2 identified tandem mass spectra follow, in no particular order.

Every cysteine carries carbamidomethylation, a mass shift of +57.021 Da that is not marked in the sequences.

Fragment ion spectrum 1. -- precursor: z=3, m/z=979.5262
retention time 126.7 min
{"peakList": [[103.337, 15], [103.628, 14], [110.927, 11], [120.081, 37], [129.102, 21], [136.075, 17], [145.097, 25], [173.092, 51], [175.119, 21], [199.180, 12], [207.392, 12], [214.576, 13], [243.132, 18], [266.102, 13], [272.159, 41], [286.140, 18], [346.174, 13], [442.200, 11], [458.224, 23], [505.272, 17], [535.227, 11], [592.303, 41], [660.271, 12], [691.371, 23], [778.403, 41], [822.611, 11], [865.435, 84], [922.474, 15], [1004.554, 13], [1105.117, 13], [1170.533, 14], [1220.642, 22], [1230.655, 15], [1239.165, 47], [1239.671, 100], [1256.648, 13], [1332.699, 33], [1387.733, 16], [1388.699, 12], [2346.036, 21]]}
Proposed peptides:
#1 TAVADPGDIFRIPTFIELLSSVSSTAAR via the M+2 peak (confidence 0.90)
Ions assigned: y1 = 175.12, y5 = 505.27, y6 = 592.30, y7 = 691.37, y8 = 778.40, y9 = 865.44, y12 = 1220.64, y23(2+) = 1239.17, b2 = 173.09, b3 = 272.16, b5 = 458.22, b12 = 1256.65, b17(2+) = 922.47, y23-NH3(2+) = 1230.66, a2 = 145.10, int. IE = 243.13, int. VAD = 286.14, int. PTF = 346.17, immonium F = 120.08, y23(2+) isotope = 1239.67

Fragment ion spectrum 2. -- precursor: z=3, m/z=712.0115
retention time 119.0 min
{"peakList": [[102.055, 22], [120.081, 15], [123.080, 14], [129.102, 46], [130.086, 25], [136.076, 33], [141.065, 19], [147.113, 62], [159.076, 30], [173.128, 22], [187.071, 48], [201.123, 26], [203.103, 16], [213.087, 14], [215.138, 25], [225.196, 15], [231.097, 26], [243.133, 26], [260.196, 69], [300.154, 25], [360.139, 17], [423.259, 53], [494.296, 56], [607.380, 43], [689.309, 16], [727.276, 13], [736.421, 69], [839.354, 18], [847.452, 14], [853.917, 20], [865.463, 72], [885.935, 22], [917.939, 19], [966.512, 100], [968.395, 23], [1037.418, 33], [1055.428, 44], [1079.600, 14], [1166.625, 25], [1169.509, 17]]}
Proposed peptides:
#1 ADLEM[+15.9949]QIESLTEELAYLK and a sodium ion in place of a proton (+21.982 Da), position not fixed by the fragments (confidence 0.90)
Ions assigned: y1 = 147.11, y2 = 260.20, y3 = 423.26, y4 = 494.30, y5 = 607.38, y6 = 736.42, y7 = 865.46, y8 = 966.51, y9 = 1079.60, y10 = 1166.63, y15(2+) = 917.94, b2 = 187.07, b3 = 300.15, b7 = 839.35, b8 = 968.40, b9 = 1055.43, y1-H2O = 129.10, y1-NH3 = 130.09, y7-H2O = 847.45, y15-CH4SO(2+) = 885.94, b9-H2O = 1037.42, a2 = 159.08, int. SL-CO = 173.13, int. SL = 201.12, int. TE-CO = 203.10, int. TE-H2O = 213.09, int. LT = 215.14, int. TE = 231.10, int. IE = 243.13, int. TEE = 360.14, immonium E = 102.06, immonium Y = 136.08

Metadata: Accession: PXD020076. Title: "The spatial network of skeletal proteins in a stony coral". Sample from Stylophora pistillata. Sample conditions: material: skeleton (cleaned skeletal powder); treatment: BS3 cross-linking; extract: EDTA-insoluble skeletal organic matrix. Proteins were digested with trypsin. Tandem mass spectra were obtained on Q Exactive HF.